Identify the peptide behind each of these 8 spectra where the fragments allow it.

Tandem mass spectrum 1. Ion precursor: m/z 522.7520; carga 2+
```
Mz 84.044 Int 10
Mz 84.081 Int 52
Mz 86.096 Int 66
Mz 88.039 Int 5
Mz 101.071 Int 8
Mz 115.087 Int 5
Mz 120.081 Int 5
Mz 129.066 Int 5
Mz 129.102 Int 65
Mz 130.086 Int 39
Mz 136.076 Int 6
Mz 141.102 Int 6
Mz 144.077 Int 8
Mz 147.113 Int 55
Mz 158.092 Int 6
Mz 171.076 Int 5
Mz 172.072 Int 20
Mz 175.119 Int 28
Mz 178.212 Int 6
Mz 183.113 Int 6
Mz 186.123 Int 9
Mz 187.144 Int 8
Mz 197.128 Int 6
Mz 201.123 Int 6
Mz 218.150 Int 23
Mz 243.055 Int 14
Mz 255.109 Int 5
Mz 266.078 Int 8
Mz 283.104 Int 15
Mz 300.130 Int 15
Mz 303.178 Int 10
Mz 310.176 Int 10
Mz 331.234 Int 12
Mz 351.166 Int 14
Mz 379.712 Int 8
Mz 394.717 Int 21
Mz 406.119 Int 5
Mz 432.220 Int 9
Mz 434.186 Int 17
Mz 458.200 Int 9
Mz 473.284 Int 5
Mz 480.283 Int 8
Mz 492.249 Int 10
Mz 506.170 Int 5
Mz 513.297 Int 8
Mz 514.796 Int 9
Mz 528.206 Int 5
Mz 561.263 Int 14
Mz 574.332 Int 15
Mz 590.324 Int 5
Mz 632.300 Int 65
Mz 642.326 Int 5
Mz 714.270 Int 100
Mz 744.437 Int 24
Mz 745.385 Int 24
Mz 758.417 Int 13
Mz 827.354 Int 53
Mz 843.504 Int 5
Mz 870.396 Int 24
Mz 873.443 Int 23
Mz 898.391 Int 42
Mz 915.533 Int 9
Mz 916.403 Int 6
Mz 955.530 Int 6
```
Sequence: (ac)-IYN(deam)LS(ph)IAK
Confidence in the match: 90%
Other possibilities: (ac)-IY(ph)N(deam)LSIAK [5%]
Too few site-determining ions to place the modification firmly.
PTMs: acetylation on the N-terminus, deamidation on N3 and phosphorylation on S5
Molecular formula: C45H74N9O17P
Backbone bonds with an ion: 4 of 7
Peak labels for the first candidate: b5 714.27 | imm(L/I) 86.10 | y1-H2O 129.10 | y1 147.11 | b6 827.35 | imm(K-NH3) 84.08 | b7 898.39 | y1-NH3 130.09 | a7 870.40 | y2 218.15 | b3 434.19 | y3 331.23 | y2-NH3 201.12 | imm(Y) 136.08

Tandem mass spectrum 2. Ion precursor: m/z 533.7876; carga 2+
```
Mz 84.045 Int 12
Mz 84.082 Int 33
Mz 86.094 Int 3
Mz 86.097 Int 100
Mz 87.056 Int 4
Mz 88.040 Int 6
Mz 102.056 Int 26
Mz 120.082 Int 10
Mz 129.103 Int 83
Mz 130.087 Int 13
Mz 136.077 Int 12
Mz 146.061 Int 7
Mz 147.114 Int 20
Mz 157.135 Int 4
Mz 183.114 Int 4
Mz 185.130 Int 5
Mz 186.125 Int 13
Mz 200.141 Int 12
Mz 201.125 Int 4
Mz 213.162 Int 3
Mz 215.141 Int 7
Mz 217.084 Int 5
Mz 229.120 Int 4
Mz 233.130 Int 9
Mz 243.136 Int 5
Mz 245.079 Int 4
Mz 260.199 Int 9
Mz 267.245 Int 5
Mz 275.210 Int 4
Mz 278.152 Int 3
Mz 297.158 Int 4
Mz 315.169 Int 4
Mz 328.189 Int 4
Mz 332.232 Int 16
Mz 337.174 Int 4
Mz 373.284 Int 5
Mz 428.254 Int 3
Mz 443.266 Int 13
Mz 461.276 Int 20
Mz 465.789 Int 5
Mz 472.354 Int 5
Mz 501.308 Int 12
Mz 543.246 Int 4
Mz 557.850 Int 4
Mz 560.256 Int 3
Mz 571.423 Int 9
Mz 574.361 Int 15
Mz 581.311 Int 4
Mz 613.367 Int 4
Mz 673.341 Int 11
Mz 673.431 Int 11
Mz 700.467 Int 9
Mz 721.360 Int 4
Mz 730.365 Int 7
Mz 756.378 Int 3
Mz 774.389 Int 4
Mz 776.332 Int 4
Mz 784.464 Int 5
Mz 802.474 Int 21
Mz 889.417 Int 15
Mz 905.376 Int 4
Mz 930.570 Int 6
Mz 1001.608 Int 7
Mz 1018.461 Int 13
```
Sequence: unassigned

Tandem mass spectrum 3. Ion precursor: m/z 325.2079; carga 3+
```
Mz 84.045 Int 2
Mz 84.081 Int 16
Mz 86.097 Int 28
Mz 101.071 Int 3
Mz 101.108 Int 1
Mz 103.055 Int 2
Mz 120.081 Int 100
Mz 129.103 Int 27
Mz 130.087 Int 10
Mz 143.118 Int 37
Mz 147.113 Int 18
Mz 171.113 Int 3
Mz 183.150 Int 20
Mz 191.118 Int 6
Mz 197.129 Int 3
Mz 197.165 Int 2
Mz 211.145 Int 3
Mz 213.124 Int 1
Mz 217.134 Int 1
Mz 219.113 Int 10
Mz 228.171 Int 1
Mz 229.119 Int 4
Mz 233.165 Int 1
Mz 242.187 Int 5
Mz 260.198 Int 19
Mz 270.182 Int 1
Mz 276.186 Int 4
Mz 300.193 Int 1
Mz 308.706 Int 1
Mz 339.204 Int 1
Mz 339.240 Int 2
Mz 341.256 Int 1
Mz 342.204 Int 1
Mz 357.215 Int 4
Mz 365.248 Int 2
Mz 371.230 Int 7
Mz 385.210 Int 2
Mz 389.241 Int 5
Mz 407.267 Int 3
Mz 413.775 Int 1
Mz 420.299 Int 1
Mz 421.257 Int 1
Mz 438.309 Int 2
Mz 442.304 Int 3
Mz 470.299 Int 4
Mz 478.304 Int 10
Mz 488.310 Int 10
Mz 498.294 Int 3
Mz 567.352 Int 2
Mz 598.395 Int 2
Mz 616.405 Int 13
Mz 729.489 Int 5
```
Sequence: KDIKILN(deam)K picked at isotope +1
Confidence in the match: 90%
Other possibilities: KDIKIN(deam)LK picked at isotope +1 [5%]
Two adjacent residues could be the other way round.
PTMs: deamidation on N7
Molecular formula: C44H81N11O13
Backbone bonds with an ion: 5 of 7
Peak labels for the first candidate: imm(L/I) 86.10 | y1-H2O 129.10 | y1 147.11 | imm(K-NH3) 84.08 | y5 616.41 | y1-NH3 130.09 | y4 488.31 | y6 729.49 | y4-H2O 470.30 | b3 357.22 | y6 2+ 365.25 | b5 598.40 | b3-H2O 339.20 | a1 101.11 | y5 2+ 308.71 | int(ILN(deam)) 342.20 | y5-NH3 2+ 300.19

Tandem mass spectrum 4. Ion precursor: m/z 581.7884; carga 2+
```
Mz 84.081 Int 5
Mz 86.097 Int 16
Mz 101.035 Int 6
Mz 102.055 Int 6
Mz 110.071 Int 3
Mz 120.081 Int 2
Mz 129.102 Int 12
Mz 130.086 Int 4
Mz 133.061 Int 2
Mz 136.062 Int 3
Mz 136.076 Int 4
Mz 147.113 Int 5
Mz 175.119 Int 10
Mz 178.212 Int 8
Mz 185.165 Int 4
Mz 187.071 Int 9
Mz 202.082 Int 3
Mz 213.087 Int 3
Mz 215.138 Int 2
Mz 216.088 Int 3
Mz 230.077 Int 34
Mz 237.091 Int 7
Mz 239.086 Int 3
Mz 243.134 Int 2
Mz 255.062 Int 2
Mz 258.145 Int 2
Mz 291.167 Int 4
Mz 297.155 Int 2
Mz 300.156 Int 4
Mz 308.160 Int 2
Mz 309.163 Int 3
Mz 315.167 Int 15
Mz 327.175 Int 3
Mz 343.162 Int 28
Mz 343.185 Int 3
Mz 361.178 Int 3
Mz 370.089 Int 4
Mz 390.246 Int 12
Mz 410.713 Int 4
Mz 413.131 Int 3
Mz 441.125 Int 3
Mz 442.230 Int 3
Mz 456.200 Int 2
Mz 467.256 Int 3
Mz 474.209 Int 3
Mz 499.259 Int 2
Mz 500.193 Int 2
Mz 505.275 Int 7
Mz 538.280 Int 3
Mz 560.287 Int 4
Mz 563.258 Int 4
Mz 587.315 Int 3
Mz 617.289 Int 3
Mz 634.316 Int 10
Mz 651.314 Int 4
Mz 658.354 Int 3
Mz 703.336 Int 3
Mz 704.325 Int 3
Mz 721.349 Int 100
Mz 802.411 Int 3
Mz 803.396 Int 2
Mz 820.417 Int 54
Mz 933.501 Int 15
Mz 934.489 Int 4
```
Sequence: (ac)-GELVSEDSKR picked at isotope +1
Confidence in the match: 90%
Other possibilities: none found
PTMs: acetylation on the N-terminus
Molecular formula: C47H80N14O20
Backbone bonds with an ion: 7 of 9
Peak labels: y6 721.35 | y7 820.42 | imm(L/I) 86.10 | y8 933.50 | y3 390.25 | y1 175.12 | y5 634.32 | y4 505.28 | imm(E) 102.06 | imm(K-NH3) 84.08 | y7 2+ 410.71 | y8 iso1 934.49 | y8 2+ 467.26 | y6-NH3 704.33 | y6 2+ 361.18 | y5-NH3 617.29 | y6-H2O 703.34 | y7-H2O 802.41 | y7-NH3 803.40 | int(EL-CO) 215.14 | int(EL) 243.13

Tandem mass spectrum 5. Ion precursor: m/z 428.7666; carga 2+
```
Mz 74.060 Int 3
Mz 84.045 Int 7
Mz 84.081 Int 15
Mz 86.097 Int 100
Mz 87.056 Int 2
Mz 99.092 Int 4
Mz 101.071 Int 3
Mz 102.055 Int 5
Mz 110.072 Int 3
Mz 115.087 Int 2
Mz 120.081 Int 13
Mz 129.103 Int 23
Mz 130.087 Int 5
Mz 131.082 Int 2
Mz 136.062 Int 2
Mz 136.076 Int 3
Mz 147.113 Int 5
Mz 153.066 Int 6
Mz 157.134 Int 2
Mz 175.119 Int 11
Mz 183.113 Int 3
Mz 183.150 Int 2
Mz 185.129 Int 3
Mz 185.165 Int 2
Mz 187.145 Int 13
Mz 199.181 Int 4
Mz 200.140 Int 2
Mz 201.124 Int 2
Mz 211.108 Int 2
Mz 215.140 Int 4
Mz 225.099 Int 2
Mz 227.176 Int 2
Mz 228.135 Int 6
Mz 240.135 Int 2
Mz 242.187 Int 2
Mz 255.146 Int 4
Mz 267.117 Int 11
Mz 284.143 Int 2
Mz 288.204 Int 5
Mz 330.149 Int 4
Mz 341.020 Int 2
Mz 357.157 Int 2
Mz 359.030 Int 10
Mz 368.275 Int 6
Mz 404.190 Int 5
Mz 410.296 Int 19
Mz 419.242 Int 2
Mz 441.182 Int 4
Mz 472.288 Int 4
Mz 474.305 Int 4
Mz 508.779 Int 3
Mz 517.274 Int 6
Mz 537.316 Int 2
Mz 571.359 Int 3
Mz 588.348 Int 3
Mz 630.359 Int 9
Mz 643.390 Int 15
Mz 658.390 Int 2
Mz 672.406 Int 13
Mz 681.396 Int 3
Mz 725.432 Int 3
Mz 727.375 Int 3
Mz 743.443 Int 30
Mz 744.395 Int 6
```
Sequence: ILIN(deam)NIR
Confidence in the match: 60%
Other possibilities: ILINN(deam)IR [35%]
Too few site-determining ions to place the modification firmly.
Peak labels for the first candidate: imm(L/I) 86.10 | y6 743.44 | y1 175.12 | y5 630.36 | y4 517.27 | y2 288.20 | a2 199.18 | imm(N) 87.06 | b2 227.18

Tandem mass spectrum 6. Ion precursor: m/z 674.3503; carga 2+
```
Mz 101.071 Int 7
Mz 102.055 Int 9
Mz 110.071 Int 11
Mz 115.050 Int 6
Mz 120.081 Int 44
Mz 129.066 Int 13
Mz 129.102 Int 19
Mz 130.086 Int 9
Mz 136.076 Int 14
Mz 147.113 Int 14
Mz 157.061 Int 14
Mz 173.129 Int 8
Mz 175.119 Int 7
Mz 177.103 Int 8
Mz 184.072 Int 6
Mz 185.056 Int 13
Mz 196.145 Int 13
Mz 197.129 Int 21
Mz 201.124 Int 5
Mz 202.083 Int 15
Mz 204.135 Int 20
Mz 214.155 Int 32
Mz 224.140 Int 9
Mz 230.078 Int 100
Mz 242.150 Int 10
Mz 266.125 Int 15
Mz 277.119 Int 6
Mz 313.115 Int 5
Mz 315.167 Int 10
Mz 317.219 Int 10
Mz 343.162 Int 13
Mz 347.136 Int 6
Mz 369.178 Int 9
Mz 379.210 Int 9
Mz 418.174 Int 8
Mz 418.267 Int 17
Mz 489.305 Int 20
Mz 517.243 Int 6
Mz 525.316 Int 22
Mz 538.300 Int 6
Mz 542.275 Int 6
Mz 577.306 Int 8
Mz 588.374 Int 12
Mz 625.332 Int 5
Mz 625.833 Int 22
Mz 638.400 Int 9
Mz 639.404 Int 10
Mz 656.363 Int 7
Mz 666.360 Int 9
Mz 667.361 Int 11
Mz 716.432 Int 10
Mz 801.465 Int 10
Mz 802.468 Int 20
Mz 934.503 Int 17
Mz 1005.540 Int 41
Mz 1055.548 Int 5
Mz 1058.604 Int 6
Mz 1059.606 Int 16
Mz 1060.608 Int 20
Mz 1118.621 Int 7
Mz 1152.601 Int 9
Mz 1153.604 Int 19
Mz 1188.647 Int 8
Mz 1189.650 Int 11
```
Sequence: no confident match

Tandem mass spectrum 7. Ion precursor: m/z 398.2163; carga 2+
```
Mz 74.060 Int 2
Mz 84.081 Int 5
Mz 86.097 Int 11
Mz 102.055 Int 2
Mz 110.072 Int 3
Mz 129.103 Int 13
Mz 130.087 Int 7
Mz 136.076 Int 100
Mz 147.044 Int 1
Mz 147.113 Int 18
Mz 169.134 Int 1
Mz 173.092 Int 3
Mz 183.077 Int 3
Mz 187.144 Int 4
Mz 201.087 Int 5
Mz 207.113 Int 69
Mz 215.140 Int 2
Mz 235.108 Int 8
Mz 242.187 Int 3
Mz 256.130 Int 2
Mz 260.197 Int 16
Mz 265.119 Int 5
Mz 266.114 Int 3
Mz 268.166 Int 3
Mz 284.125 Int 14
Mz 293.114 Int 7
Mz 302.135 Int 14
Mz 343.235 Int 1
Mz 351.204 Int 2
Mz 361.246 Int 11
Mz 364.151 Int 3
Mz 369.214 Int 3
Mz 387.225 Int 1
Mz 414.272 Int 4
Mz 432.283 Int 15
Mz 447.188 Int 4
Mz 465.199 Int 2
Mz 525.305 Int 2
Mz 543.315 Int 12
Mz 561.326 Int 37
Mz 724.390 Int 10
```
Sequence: AYVSN(deam)LK
Confidence in the match: 99%
Other possibilities: none found
PTMs: deamidation on N5
Molecular formula: C36H58N8O12
Backbone bonds with an ion: 4 of 6
Peak labels: imm(Y) 136.08 | a2 207.11 | y5 561.33 | y1 147.11 | y2 260.20 | int(VSN(deam)) 302.14 | int(VSN(deam)-H2O) 284.13 | y1-H2O 129.10 | y5-H2O 543.32 | imm(L/I) 86.10 | y6 724.39 | b2 235.11 | y1-NH3 130.09 | imm(K-NH3) 84.08 | y2-H2O 242.19 | int(YVSN(deam)) 465.20

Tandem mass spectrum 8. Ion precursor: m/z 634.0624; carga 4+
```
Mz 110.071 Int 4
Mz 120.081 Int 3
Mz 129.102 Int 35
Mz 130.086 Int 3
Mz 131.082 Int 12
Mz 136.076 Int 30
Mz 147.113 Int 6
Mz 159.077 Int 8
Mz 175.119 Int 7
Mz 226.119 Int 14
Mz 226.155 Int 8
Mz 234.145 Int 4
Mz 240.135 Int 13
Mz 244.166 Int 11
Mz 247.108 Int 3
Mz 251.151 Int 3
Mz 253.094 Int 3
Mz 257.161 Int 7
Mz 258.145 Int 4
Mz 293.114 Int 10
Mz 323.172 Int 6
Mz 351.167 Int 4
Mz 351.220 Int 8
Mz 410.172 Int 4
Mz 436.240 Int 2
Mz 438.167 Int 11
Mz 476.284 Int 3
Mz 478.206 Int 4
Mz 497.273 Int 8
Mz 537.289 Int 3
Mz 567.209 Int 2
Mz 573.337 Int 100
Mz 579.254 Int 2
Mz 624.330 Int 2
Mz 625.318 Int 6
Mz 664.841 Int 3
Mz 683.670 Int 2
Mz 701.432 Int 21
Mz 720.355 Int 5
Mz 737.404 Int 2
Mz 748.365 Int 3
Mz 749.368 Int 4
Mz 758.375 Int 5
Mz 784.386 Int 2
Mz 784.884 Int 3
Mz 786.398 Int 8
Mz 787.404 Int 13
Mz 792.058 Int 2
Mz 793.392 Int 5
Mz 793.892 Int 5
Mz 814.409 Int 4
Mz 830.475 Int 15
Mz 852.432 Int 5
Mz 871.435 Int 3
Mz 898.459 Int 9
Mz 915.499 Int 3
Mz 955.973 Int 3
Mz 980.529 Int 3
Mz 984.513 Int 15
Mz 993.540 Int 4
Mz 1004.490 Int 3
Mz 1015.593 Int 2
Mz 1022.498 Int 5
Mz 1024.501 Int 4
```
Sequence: SATPQHDPIEQSNFKN(deam)SLTTTSK picked at isotope +1
Confidence in the match: 98%
Other possibilities: none found
PTMs: deamidation on N16
Molecular formula: C107H170N30O41
Backbone bonds with an ion: 14 of 22
Peak labels: y1-H2O 129.10 | a2 131.08 | y16 2+ 898.46 | b2 159.08 | y1 147.11 | y8 852.43 | y14 2+ iso1 793.89 | y20 3+ 758.38 | y14 2+ 793.39 | imm(H) 110.07 | y2 234.15 | y18 2+ 1024.50 | y1-NH3 130.09 | y9 980.53 | y5 537.29 | y12 2+ 664.84 | y14-NH3 2+ 784.88 | imm(F) 120.08 | y17 2+ 955.97 | y21 3+ 792.06 | y14-H2O 2+ 784.39 | y4 436.24 | y7 737.40

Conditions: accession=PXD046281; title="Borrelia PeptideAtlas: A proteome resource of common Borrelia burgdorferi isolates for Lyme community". The material is from Borreliella burgdorferi. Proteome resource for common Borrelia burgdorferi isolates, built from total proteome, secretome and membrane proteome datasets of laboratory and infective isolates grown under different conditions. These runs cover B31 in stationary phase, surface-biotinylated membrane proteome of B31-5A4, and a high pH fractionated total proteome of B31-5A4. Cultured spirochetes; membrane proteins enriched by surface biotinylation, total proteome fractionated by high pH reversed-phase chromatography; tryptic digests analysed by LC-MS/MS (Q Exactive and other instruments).